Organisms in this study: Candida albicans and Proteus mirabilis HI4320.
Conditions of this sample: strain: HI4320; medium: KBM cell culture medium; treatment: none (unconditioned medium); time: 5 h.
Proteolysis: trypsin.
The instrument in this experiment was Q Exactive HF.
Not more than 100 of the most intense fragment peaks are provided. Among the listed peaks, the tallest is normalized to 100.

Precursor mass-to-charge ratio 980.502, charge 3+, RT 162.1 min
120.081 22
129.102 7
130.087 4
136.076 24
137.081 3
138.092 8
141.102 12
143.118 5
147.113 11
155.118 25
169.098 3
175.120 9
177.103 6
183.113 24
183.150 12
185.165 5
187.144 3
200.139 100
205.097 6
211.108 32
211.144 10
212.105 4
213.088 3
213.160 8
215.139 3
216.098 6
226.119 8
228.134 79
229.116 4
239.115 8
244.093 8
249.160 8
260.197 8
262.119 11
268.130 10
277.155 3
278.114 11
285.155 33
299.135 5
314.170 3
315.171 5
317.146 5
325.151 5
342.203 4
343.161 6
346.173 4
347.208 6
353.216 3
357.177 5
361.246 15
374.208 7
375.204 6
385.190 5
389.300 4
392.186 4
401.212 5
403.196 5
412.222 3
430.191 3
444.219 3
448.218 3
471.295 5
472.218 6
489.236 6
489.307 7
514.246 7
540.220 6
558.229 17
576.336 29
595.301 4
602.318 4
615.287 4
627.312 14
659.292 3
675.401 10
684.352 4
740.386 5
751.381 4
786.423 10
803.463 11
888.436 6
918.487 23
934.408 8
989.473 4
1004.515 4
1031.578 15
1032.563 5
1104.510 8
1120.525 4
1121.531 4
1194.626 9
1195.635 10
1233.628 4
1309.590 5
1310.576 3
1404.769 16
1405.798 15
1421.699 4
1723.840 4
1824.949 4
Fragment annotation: y1 +K (147.113) | y2 +L (260.197) | y3 +T (361.246) | y4 +Q (489.307) | y5 +S (576.336) | y6 +V (675.401) | y7 +Q (803.463) | y8 +D (918.487) | y9 +I (1031.578) | y10 +Y (1194.626) | y12 +PL (1404.769) | y16 (1824.949) | b2 +NL (228.134) | b3 +G (285.155) | y1-H2O (129.102) | y1-NH3 (130.087) | y4-H2O (471.295) | y7-NH3 (786.423) | b2-NH3 (211.108) | b3-NH3 (268.130) | b5-NH3 (472.218) | a2 (200.139) | int GF-CO (177.103) | int PL-CO (183.150) | int TL-CO (187.144) | int GF (205.097) | int PL (211.144) | int DP (213.088) | int TL (215.139) | int SQ (216.098) | int ID (229.116) | int HT (239.115) | int DQ (244.093) | int IY-CO (249.160) | int GFG (262.119) | int IY (277.155) | int YN (278.114) | int SQT-H2O (299.135) | int SQT (317.146) | int DQV (343.161) | int IDQ (357.177) | int PLY (374.208) | int LGFG (375.204) | int DQVS (430.191) | int GIYN (448.218) | int DPLY (489.236) | int PLYID (602.318) | immonium F (120.081) | immonium Y (136.076) | immonium Y 13C (137.081) | y10 13C (1195.635)
Leading candidate: NLGFGIYNVHTGFDPLYIDQVSQTLK - 0.99
PTMs: none; Molecular formula: C136H203N33O40; Theoretical neutral mass: 2938.4865 Da; Explained intensity: 67%; Backbone bonds with an ion: 14 of 25; Species: Proteus mirabilis; Measured neutral mass: 2938.484 Da; Order taken from the database: N1-L2, F4-H10, T11-D14, P15-L16